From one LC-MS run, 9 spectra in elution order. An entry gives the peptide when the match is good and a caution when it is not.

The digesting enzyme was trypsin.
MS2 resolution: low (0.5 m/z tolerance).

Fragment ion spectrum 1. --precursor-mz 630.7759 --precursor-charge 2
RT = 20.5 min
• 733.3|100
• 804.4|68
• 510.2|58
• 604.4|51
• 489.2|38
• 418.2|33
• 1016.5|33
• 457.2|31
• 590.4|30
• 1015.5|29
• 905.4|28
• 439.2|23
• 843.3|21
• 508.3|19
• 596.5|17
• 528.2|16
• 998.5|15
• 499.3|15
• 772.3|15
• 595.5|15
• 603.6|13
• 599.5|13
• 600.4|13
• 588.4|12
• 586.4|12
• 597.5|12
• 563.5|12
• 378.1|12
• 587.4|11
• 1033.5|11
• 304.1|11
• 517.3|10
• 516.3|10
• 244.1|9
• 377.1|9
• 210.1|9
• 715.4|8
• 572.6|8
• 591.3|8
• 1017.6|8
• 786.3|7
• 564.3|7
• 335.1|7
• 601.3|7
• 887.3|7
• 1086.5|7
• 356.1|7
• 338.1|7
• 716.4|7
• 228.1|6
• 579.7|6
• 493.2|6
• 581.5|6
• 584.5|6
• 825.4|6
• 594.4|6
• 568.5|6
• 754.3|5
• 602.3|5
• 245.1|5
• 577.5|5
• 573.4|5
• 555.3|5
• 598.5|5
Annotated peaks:
210.1: b2-H2O
228.1: b2
304.1: y2
338.1: b3-H2O
356.1: b3
418.2: y3
439.2: b4-H2O
457.2: b4
489.2: y4
510.2: b5-H2O
517.3: y9++
528.2: b5
715.4: y6-H2O
733.3: y6
754.3: b7-H2O
772.3: b7
786.3: y7-H2O
804.4: y7
825.4: b8-H2O
843.3: b8
887.3: y8-H2O
905.4: y8
1015.5: y9-H2O
1033.5: y9
1086.5: b10
Candidate: [Formyl]-AQQTADEANER, fairly confident
Monoisotopic mass: 1259.5378 Da
Neutral mass: 1259.537 Da
Order taken from the database: A1-Q2, D6-E7

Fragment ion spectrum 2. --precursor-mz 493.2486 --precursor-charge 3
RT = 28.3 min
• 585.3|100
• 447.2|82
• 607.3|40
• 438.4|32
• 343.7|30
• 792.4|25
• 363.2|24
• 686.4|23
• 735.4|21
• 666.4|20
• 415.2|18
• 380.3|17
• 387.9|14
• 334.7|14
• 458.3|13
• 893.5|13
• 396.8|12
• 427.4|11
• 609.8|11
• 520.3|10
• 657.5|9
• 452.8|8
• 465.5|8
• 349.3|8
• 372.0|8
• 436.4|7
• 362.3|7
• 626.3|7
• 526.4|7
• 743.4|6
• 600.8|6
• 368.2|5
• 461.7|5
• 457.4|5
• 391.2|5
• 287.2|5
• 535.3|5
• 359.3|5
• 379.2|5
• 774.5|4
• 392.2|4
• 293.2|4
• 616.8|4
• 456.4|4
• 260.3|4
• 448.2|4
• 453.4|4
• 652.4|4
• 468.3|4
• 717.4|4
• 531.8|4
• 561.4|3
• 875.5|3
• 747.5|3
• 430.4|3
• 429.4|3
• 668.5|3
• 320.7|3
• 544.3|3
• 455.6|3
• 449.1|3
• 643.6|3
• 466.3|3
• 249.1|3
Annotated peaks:
260.3: y2
334.7: b6-H2O++
343.7: b6++
363.2: b7-H2O++
368.2: y6++
387.9: y7-H2O++
391.2: y3
396.8: y7++
415.2: b3
427.4: b8-H2O++
436.4: b8++
438.4: y8-H2O++
447.2: y8++
520.3: y4
544.3: b10++
585.3: b5
607.3: y5
609.8: b11++
657.5: b12-H2O++
666.4: b12++
686.4: b6
735.4: y6
743.4: b7
792.4: y7
893.5: y8
Candidate: RD[Methyl]EAVTGQSEMLK, doubtful; or R[Methyl]DEAVTGQSEMLK, doubtful; or RDE[Methyl]AVTGQSEMLK, doubtful
Localization is not certain.
Neutral mass: 1476.724 Da

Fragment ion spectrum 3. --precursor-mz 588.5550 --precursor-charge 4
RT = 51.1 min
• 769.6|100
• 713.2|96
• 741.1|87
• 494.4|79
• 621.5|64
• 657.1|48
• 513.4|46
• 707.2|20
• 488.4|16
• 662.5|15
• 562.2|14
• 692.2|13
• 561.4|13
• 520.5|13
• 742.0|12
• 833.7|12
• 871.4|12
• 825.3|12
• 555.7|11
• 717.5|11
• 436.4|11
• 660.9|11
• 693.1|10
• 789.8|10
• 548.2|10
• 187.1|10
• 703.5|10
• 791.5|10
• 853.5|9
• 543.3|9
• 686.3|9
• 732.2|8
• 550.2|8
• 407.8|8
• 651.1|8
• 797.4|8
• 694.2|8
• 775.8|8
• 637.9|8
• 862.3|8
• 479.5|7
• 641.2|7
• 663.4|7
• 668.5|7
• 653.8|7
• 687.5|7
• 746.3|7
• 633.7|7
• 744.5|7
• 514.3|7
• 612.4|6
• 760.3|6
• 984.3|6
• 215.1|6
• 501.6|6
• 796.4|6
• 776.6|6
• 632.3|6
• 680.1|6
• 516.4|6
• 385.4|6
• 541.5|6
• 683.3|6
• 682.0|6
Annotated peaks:
187.1: a2
215.1: b2
385.4: b4
407.8: b8++
436.4: b9++
494.4: y14+++
513.4: y15+++
520.5: b11++
555.7: b12++
621.5: y11++
657.1: y12++
686.3: b7
692.2: y13++
703.5: b21+++
713.2: y21+++
741.1: y14++
769.6: y15++
796.4: b8-H2O
797.4: b8-NH3
833.7: y16++
853.5: b9-H2O
871.4: b9
984.3: y19++
Candidate: TIGLDS[Formyl]AQGPAAGNYIADHVKPK, leaning; or T[Formyl]IGLDSAQGPAAGNYIADHVKPK, doubtful; or [Formyl]-TIGLDSAQGPAAGNYIADHVKPK, doubtful
Localization is not certain.
Neutral mass: 2350.191 Da

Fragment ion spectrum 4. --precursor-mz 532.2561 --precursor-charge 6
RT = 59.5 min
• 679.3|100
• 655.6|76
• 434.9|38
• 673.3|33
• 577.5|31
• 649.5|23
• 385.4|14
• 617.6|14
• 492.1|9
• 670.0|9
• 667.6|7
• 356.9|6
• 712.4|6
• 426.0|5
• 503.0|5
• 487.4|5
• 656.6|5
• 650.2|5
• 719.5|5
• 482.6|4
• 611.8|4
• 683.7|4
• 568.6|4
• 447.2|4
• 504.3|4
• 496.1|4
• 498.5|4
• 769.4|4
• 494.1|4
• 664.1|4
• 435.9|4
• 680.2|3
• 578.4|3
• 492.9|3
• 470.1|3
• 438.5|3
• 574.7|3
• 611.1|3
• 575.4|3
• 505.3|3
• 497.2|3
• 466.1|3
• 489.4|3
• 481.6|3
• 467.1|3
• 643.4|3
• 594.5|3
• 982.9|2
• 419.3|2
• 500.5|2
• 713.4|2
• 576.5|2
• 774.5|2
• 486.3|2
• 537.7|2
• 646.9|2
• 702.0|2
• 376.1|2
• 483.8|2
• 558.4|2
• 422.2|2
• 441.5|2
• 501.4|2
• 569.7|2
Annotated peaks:
385.4: y7++
434.9: y8++
447.2: y4
492.1: y9++
577.5: y11++
617.6: b16+++
649.5: b17-H2O+++
655.6: b17+++
670.0: y13++
679.3: b18+++
712.4: y6
713.4: y6 isotope
769.4: y7
Candidate: ENHAIGEIRDHLMFGENALGDVGHQGQDK via the M+1 peak, fairly confident
Monoisotopic mass: 3186.4901 Da
Neutral mass: 3187.493 Da (M+1 peak)
Order taken from the database: E1-E16, L19-G20, H24-Q25, G26-K29

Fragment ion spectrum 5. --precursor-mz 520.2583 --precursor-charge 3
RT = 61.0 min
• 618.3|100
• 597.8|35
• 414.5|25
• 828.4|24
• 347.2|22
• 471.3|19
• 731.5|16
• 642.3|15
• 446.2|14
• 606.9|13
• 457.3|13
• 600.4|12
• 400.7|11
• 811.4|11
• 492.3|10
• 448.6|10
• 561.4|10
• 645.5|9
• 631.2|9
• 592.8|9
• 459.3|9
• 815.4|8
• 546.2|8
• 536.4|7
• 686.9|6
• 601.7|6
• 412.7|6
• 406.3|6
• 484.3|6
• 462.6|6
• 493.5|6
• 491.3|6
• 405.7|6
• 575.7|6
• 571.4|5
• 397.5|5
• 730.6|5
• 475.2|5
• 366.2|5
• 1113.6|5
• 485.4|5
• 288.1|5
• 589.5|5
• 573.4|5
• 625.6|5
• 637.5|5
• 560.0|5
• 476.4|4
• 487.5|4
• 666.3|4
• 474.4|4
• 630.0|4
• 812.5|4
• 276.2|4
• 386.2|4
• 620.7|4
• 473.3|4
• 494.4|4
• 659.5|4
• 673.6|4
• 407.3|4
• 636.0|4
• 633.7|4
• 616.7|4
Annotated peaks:
347.2: y3
366.2: y7++
446.2: y4
459.3: y8++
471.3: b8++
561.4: y5
573.4: y10++
597.8: b11-H2O++
600.4: y6-H2O
606.9: b11++
618.3: y6
630.0: y11++
642.3: b6
686.9: y12++
731.5: y7
811.4: b7-NH3
812.5: b7-NH3 isotope
828.4: b7
1113.6: b10
Candidate: ADNLNNWLGDVGTR[Methyl], leaning
Neutral mass: 1557.753 Da

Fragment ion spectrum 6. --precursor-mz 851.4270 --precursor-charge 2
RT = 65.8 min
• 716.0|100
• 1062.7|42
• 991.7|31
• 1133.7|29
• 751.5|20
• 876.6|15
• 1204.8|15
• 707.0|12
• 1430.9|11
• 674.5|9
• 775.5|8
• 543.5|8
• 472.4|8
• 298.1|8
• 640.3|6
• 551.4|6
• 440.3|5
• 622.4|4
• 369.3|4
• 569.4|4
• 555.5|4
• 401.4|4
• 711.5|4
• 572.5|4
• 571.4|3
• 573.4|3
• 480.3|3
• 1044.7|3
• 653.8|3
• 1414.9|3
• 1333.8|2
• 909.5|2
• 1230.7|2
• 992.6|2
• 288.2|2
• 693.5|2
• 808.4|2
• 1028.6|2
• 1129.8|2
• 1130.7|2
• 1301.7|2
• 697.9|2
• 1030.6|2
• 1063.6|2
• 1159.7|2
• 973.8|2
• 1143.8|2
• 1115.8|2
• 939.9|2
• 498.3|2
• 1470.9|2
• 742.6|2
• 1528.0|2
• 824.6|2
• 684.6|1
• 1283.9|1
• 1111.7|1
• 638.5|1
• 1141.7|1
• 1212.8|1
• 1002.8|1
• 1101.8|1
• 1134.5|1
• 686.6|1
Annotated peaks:
288.2: y2
369.3: b4
401.4: y3
472.4: y4
543.5: y5
551.4: b6-H2O
569.4: b6
622.4: b7-H2O
640.3: b7
674.5: y6
693.5: b8-H2O
711.5: b8
775.5: y7
808.4: b9-H2O
876.6: y8
909.5: b10-H2O
991.7: y9
992.6: y9 isotope
1028.6: b11
1044.7: y10-H2O
1062.7: y10
1063.6: y10 isotope
1133.7: y11
1134.5: y11 isotope
1230.7: b13
1301.7: b14
1333.8: y13
1414.9: b15
Candidate: AAPEGE[Methyl]AADTTMAALLR, leaning; or AAPE[Methyl]GEAADTTMAALLR, doubtful
Localization is not certain.
Neutral mass: 1700.839 Da

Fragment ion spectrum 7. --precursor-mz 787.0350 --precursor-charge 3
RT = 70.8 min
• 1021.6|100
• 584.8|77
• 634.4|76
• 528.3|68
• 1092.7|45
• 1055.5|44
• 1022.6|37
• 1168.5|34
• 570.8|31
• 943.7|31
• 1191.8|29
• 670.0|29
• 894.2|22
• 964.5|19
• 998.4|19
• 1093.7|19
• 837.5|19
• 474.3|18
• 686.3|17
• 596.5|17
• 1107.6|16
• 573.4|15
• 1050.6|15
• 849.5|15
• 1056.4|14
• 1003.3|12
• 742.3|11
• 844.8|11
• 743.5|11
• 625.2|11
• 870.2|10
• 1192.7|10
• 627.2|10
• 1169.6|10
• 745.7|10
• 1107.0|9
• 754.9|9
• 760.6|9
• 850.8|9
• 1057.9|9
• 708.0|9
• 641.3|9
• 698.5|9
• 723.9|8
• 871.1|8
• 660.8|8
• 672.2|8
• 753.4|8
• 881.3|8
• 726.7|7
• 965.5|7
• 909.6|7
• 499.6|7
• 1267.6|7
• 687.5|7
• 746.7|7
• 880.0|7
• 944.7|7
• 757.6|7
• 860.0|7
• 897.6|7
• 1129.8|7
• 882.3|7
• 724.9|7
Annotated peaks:
474.3: y4
499.6: b8++
528.3: b9++
573.4: y5
584.8: b10++
596.5: y11++
627.2: b5
634.4: b11++
660.8: b12-H2O++
670.0: b12++
698.5: b13++
742.3: b6
745.7: y14++
837.5: b15++
849.5: y7
870.2: b7
894.2: b16++
943.7: b17++
964.5: y8
965.5: y8 isotope
998.4: b8
1021.6: y9
1022.6: y9 isotope
1050.6: b19++
1055.5: b9
1056.4: b9 isotope
1092.7: y10
1093.7: y10 isotope
1107.0: b20++ or y20++
1168.5: b10
1169.6: b10 isotope
1191.8: y11
1192.7: y11 isotope
1267.6: b11
Candidate: M[Oxidation]C[Trioxidation]GRDDQQGIVAGDYIVDVLK, fairly confident
Monoisotopic mass: 2358.0832 Da
Neutral mass: 2358.083 Da
Order taken from the database: M1-D5, D18-V19, L20-K21

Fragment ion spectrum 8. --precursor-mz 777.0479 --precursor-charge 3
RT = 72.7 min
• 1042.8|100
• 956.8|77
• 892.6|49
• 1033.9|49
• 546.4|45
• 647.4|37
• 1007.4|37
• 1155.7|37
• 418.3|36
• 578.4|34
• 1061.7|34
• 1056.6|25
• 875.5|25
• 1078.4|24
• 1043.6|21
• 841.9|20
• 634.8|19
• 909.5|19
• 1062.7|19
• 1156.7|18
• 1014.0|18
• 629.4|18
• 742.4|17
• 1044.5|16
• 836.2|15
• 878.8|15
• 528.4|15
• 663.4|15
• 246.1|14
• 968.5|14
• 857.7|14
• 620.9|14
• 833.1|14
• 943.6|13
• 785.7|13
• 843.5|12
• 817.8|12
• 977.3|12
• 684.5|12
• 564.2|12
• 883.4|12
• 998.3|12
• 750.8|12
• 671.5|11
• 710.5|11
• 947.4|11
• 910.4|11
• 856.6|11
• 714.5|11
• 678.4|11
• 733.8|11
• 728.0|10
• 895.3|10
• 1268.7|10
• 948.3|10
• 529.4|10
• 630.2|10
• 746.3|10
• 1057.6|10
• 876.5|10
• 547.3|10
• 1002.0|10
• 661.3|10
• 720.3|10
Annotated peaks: -
Candidate: no reliable match
Neutral mass: 2328.122 Da

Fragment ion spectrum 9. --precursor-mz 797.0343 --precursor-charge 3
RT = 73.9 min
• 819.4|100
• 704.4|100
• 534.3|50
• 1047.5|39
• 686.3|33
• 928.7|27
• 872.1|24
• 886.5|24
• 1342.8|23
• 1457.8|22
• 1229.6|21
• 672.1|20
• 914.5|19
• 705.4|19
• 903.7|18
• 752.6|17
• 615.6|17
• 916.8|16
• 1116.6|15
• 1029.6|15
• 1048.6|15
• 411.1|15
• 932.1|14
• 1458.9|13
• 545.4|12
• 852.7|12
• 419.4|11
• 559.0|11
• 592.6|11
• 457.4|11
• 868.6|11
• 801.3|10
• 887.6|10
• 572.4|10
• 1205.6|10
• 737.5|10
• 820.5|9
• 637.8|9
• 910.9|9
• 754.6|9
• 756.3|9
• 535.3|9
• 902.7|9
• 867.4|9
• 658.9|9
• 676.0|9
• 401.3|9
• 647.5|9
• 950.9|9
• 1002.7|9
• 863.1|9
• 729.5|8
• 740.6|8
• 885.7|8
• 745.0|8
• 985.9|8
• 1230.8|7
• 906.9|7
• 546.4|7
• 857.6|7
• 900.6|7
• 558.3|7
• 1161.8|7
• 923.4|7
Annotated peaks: -
Candidate: no reliable match
Neutral mass: 2388.081 Da